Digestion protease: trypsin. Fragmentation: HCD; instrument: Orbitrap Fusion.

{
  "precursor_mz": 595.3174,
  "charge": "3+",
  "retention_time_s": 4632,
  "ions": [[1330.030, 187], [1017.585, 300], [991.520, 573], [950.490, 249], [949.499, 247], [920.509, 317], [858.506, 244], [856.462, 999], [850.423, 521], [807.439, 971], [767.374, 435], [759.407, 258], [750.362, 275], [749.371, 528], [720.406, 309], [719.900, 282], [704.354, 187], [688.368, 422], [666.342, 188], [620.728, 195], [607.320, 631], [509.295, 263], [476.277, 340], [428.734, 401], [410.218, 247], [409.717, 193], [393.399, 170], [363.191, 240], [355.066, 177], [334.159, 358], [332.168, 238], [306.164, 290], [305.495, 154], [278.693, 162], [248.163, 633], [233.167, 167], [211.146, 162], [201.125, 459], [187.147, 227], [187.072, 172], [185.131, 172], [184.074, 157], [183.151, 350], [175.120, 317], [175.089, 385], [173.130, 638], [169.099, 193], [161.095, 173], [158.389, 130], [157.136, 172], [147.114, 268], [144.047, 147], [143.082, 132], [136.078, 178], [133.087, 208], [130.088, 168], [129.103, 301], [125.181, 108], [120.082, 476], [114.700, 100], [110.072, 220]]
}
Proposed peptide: VSHDLNTPLSLMLDTK
Est. probability: 90%
Lower-ranked matches: none
PTMs: none | Error: +6.6 ppm
Peak annotations: y(1) 147.114; y(2) 248.163; y(3) 363.191; y(4) 476.277; y(5) 607.320; y(6) 720.406; y(7) 807.439; y(8) 920.509; y(9) 1017.585; y(9)²⁺ 509.295; b(7) 767.374; y(1)-H2O 129.103; y(1)-NH3 130.088; b(2)-H2O 169.099; b(3)-H2O 306.164; b(7)-H2O 749.371; b(7)-NH3 750.362; SLM internal 332.168; imm(H) 110.072